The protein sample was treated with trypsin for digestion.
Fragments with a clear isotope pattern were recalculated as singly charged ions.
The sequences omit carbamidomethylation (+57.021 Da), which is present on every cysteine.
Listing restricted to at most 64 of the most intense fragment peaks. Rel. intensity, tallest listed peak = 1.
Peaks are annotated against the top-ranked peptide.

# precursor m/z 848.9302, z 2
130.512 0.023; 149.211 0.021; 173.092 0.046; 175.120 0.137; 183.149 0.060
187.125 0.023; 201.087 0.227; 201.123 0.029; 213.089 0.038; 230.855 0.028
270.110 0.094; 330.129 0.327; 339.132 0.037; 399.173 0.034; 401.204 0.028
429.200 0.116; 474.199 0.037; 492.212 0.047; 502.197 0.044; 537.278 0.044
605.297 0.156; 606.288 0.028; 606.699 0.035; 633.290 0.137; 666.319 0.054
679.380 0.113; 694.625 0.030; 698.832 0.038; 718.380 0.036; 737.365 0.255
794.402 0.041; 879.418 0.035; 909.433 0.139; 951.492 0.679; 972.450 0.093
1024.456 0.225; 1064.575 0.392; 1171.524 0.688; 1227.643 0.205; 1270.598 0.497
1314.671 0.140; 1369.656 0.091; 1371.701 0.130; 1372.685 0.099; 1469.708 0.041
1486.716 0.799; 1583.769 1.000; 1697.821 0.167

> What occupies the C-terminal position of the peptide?
Arginine (R).

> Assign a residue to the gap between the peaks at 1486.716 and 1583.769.
The residue mass of proline (P) is 97.053, which matches the gap of 97.053.

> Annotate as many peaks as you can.
y14 1583.769; y13 1486.716; y8 951.492; y9 1064.575; y6 737.365; internal AE 201.087; y10 1227.643; a6 605.297; y11 1314.671; y1 175.120; b6 633.290; y12 1371.701; internal PN(+0.98)G 270.110; a2 183.149; y5 666.319; internal EAYQ 492.212; internal AE-CO 173.092; y4 537.278; y13-NH3 1469.708; internal PN(+0.98) 213.089

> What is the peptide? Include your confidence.
LPN(+0.98)GSYITIAEAYQR
Reliability: confident, 98%

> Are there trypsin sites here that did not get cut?
No.

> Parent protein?
Uncharacterized protein LOC118277469 isoform X1 (LOC118277469, A0A9R0EX24, Spodoptera frugiperda), residues 1660 to 1674; number of other genes with the same peptide: 2.

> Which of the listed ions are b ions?
b6.

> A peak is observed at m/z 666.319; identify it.
You are looking at y5 at m/z 666.319, which corresponds to the last 5 residues (EAYQR), charge 1+.